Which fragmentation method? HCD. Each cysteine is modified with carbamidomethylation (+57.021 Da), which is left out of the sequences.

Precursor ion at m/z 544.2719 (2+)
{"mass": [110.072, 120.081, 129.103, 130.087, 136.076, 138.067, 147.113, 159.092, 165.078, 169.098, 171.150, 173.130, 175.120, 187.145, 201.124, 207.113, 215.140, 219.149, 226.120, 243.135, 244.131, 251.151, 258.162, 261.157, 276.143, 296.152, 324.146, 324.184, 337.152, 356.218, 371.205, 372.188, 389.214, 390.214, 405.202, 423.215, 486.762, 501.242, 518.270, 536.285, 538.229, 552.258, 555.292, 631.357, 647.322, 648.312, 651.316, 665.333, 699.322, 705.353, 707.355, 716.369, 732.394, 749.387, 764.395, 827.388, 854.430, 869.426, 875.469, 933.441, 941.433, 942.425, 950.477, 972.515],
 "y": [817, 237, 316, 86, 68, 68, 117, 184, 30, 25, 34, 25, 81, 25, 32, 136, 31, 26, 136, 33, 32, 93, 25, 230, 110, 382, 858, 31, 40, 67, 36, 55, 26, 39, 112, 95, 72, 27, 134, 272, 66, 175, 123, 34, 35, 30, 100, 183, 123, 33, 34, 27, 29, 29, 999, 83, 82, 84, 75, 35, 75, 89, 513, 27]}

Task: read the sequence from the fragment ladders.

Neutral mass 1086.529 Da (precursor m/z 544.2719, 2+).

Beginning at water plus a proton (19.018), read the y ions from the C-terminus:
y1 147.113: +128.095 = K
y2 261.157: +114.044 = N
y3 389.214: +128.057 = Q
y4 536.285: +147.071 = F
y5 665.333: +129.048 = E
y6 764.395: +99.062 = V
y7 950.477: +186.082 = W
Last y -> MH+ (whole peptide): 137.06 = H

We read the b series from the N-terminus, starting from a proton (1.007):
b2 324.146: +323.139 = possibly H + W (order not shown)
b3 423.215: +99.069 = V
b4 552.258: +129.043 = E
b5 699.322: +147.064 = F
b6 827.388: +128.066 = Q
b7 941.433: +114.045 = N
Subtracting water and the last b ion from MH+: 128.09 = K

This spectrum was matched to HWVEFQNK, which has a computed mass of 1086.525 Da.

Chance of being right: 99%
Peaks accounted for: 110.072 = H immonium; 120.081 = F immonium; 129.103 = y1-18; 130.087 = y1-17; 147.113 = y1; 159.092 = W immonium; 244.131 = y2-17; 261.157 = y2; 296.152 = a2; 324.146 = b2; 371.205 = y3-18; 372.188 = y3-17; 389.214 = y3; 405.202 = b3-18; 423.215 = b3; 536.285 = y4; 552.258 = b4; 647.322 = y5-18; 665.333 = y5; 699.322 = b5; 764.395 = y6; 827.388 = b6; 933.441 = y7-17; 941.433 = b7; 950.477 = y7